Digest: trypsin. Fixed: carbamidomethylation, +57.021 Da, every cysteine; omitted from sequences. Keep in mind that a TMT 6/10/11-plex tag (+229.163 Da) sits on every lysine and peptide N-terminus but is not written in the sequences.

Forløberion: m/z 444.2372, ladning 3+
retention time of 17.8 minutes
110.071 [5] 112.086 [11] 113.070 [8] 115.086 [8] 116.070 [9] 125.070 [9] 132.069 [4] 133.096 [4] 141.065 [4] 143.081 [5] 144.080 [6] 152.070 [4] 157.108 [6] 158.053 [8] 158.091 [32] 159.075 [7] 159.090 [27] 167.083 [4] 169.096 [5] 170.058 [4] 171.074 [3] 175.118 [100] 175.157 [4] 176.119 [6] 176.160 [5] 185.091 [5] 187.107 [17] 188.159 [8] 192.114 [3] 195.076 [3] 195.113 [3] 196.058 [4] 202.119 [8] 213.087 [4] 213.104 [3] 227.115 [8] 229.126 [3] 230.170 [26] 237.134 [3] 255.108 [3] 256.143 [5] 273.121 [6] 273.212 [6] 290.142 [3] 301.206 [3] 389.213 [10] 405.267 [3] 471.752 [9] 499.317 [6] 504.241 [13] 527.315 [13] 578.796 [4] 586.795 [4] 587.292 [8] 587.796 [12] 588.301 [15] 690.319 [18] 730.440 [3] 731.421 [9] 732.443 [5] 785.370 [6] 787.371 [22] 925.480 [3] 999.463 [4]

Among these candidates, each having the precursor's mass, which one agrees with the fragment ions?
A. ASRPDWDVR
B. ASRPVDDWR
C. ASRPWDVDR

Which one? C, ASRPWDVDR. Matching the b and y ions to the spectrum gives 8 for A, 5 for B and 10 for C.

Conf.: 0.99
Peaks accounted for: 175.118 y1, 290.142 y2, 389.213 y3, 195.113 y3(2+), 504.241 y4, 690.319 y5, 787.371 y6, 301.206 b1, 471.752 b6(2+), 578.796 b8(2+), 157.108 y1-18, 158.091 y1-17, 273.121 y2-17, 527.315 b3-17, 925.480 b6-17, 273.212 a1, 112.086 imm R-17, 159.090 imm W, 230.170 cleaved tag, 176.119 y1+i